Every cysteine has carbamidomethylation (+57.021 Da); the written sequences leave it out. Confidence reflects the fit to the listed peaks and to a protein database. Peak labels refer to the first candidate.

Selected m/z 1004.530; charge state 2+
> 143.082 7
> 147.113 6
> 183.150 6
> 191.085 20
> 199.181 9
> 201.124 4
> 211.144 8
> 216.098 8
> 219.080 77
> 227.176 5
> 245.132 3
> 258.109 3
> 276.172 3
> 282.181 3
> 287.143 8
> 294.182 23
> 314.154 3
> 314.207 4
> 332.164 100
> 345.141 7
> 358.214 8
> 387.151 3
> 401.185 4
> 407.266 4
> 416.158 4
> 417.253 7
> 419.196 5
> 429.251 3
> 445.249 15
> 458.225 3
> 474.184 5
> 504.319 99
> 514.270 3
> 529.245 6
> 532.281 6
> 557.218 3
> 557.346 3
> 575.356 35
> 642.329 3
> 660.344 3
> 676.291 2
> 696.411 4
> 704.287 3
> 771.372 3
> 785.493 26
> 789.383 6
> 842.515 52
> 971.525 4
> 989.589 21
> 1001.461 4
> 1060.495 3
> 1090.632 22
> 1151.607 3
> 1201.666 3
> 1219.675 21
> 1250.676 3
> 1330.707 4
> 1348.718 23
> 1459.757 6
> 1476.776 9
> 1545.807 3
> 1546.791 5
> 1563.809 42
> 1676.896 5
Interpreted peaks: 147.11 = y1, 294.18 = y2, 407.27 = y3, 504.32 = y4, 575.36 = y5, 785.49 = y7, 842.52 = y8, 989.59 = y9, 1090.63 = y10, 1219.68 = y11, 1348.72 = y12, 1476.78 = y13, 1563.81 = y14, 1676.90 = y15, 219.08 = b2, 332.16 = b3, 445.25 = b4, 532.28 = b5, 660.34 = b6, 789.38 = b7, 276.17 = y2-H2O, 1201.67 = y11-H2O, 1330.71 = y12-H2O, 1459.76 = y13-NH3, 1545.81 = y14-H2O, 1546.79 = y14-NH3, 314.15 = b3-H2O, 514.27 = b5-H2O, 642.33 = b6-H2O, 771.37 = b7-H2O, 1001.46 = b9-H2O, 191.09 = a2, 417.25 = a4, 183.15 = internal PI-CO, 199.18 = internal LI-CO, 201.12 = internal IS, 211.14 = internal PI, 216.10 = internal SQ, 227.18 = internal LI, 245.13 = internal ML, 258.11 = internal QE, 282.18 = internal PIA, 314.21 = internal LIS, 345.14 = internal SQE, 358.21 = internal MLI, 387.15 = internal QEE, 429.25 = internal APLF, 458.23 = internal ISQE, 474.18 = internal SQEE
ID: SMLISQEETFGPIAPLFK, 99%
Molecular formula: C93H146N20O27S; Matched intensity: 92%; Bond coverage: 15 of 17; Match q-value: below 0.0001; Observed mass: 2007.045 Da; Residues the ladder does not order: S1-M2, P12-I13

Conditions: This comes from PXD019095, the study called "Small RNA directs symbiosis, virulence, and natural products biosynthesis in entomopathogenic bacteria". Material from Photorhabdus laumondii was analysed. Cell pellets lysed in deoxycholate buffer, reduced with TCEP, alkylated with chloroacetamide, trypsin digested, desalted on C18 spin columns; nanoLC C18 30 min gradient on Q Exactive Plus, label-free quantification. Digest: trypsin.